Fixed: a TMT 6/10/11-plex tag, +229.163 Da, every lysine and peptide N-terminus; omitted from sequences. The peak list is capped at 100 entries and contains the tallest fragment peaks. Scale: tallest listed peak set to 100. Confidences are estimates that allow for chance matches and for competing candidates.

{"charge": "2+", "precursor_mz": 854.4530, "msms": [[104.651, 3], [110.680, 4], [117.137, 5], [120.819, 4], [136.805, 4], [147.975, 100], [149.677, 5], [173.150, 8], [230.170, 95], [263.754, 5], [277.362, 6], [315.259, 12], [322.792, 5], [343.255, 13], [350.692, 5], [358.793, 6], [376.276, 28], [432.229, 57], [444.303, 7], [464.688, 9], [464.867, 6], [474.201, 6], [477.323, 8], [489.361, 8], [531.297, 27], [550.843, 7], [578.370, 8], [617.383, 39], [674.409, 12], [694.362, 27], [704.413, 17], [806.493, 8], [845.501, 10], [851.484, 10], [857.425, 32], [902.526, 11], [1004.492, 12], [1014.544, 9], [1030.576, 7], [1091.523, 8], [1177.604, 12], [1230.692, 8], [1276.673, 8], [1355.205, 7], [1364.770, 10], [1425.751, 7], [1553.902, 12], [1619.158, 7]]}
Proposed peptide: SDVYYFSPSGK
Confidence: 99%
Formula: C74[13C]8H120N14[15N]2O23; Theoretical neutral mass: 1706.8921 Da; Error: -0.4 ppm; Share of listed intensity explained: 54%; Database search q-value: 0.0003; From protein: Methyl-CpG binding domain protein 2 (MBD2, A0A8C0RCV4); Species: Canis lupus
Peak identities: 230.17 is tag ion | 376.28 is y1 | 432.23 is b2 | 474.20 is int YYF | 531.30 is b3 | 617.38 is y4 | 694.36 is b4 | 704.41 is y5 | 851.48 is y6 | 857.43 is b5 | 1004.49 is b6 | 1014.54 is y7 | 1091.52 is b7 | 1177.60 is y8 | 1276.67 is y9

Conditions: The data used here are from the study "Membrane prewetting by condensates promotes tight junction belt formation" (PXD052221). This one is from Canis lupus familiaris. Experimental condition: strain: MDCK-II. The proteins had been digested by trypsin. MS/MS acquired on Orbitrap Fusion Lumos.